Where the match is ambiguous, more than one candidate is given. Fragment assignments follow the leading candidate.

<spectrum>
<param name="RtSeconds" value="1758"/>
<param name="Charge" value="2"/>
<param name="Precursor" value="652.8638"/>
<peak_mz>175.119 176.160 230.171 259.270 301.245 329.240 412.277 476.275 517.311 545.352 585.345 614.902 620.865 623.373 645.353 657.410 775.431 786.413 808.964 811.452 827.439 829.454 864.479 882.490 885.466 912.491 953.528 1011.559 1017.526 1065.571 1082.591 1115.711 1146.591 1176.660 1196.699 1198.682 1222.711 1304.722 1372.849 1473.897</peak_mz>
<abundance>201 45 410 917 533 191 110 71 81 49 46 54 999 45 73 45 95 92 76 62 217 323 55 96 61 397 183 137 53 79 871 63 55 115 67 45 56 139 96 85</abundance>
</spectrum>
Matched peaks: 175.12: y1 | 230.17: intact tag | 301.25: a1 | 329.24: b1 | 412.28: b2-CH4SO | 476.28: b2 | 517.31: y5 | 620.87: prec-CH4SO^2 | 623.37: b4-CH4SO | 811.45: y8-H2O | 829.45: y8 | 882.49: b7-CH4SO | 912.49: y9-CH4SO | 953.53: b8-CH4SO | 1017.53: b8 | 1304.72: prec
Likeliest peptide: (tmt)-VM(ox)PNTSAAIR
ID confidence: confident, 99%
Modified residues: a TMT 6/10/11-plex tag on the N-terminus and oxidation on M2 | Formula: C52[13C]4H98N15[15N]O17S | Calculated mass: 1303.7121 Da | Mass error: +0.7 ppm | Explained intensity: 53% | Bonds covered: 5 of 9 | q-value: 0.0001 | Organism: Bacillus subtilis | Precursor neutral mass: 1303.713 Da

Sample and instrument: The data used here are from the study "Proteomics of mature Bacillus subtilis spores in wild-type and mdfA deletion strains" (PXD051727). The material is from Bacillus subtilis PY79. Experimental condition: strain: PY79; material: mature spores; extract: high pH reversed-phase peptide fraction; fraction: 4. Cleavage enzyme: trypsin. Acquisition instrument: Orbitrap Fusion.